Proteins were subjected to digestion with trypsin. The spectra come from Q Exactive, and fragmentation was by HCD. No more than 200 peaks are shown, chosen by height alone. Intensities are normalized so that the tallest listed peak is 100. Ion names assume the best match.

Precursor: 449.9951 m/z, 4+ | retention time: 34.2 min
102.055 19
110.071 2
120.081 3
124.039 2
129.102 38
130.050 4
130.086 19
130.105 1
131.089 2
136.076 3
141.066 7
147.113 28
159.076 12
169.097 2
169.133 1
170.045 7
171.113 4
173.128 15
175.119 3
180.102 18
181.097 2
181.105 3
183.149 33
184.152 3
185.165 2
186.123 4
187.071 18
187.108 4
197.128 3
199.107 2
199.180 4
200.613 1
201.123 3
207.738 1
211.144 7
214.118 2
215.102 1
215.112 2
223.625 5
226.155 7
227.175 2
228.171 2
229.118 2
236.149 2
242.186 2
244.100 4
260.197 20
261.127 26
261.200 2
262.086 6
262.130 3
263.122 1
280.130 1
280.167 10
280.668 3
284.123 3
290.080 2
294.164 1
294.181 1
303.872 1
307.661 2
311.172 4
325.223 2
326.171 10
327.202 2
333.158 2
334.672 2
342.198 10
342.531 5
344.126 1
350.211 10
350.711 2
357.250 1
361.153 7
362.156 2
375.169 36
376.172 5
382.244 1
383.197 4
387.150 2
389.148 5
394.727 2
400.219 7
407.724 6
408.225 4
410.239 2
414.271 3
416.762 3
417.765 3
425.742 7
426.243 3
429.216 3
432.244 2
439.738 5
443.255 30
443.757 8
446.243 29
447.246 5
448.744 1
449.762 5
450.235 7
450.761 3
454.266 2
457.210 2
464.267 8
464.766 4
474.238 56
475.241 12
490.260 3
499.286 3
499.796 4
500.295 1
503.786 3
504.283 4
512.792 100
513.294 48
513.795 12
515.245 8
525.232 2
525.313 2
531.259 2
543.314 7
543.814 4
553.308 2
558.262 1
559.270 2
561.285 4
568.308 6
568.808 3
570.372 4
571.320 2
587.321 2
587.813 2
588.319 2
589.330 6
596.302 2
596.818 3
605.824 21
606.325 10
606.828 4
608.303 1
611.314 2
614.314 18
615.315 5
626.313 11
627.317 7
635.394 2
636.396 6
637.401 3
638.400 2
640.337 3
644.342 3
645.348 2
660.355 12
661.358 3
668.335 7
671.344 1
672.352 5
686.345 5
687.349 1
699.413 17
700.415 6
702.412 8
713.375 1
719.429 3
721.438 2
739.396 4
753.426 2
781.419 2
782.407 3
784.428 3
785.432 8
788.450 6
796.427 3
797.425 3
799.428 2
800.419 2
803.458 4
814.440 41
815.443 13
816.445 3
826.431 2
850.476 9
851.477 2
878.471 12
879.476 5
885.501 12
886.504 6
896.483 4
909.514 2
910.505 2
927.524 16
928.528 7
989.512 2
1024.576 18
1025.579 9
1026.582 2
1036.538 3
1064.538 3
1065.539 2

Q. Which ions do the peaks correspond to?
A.
102.055 → Imm-E
129.102 → y1-H2O
130.086 → y1-NH3
130.105 → y1-H2O M+1
131.089 → y1-NH3 M+1
147.113 → y1
159.076 → internal-GE-CO
171.113 → internal-IG
183.149 → internal-PI-CO
184.152 → internal-PI-CO M+1
186.123 → internal-NV-CO
187.071 → internal-GE
197.128 → b2-CH4SO
201.123 → internal-ID-CO
211.144 → internal-PI
214.118 → internal-NV
229.118 → internal-ID
242.186 → y2-H2O
260.197 → y2
261.127 → b2
261.200 → y2 M+1
262.086 → internal-M[Oxidation]N
262.130 → b2 M+1
284.123 → internal-GEP
311.172 → b3-CH4SO
326.171 → internal-PID
327.202 → internal-NVI
342.198 → y9 3+
342.531 → y9 3+ M+1
350.211 → y6 2+
350.711 → y6 2+ M+1
357.250 → y3
361.153 → internal-M[Oxidation]NV
362.156 → internal-M[Oxidation]NV M+1
375.169 → b3
376.172 → b3 M+1
407.724 → y7 2+
408.225 → y7 2+ M+1
410.239 → b4-CH4SO
414.271 → y4
446.243 → a4
447.246 → a4 M+1
457.210 → b4-NH3
464.267 → y8 2+
464.766 → y8 2+ M+1
474.238 → b4
475.241 → b4 M+1
503.786 → y9-H2O 2+
504.283 → y9-NH3 2+
512.792 → y9 2+
513.294 → y9 2+ M+1
513.795 → y9 2+ M+2
568.308 → y10-H2O 2+
568.808 → y10-H2O 2+ M+1
570.372 → y5
587.321 → b5
596.818 → y11-H2O 2+
605.824 → y11 2+
606.325 → y11 2+ M+1
606.828 → y11 2+ M+2
611.314 → internal-PIDER
644.342 → b6
645.348 → b6 M+1
668.335 → internal-PIDERG
699.413 → y6
700.415 → y6 M+1
796.427 → y7-H2O
814.440 → y7
815.443 → y7 M+1
816.445 → y7 M+2
909.514 → y8-H2O
910.505 → y8-NH3
927.524 → y8
928.528 → y8 M+1
1024.576 → y9
1025.579 → y9 M+1
1026.582 → y9 M+2

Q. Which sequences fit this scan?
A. {"IM[Oxidation]NVIGEPIDERGPIK": "99%"}

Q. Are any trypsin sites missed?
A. The chain stayed uncut after R12, which makes 1.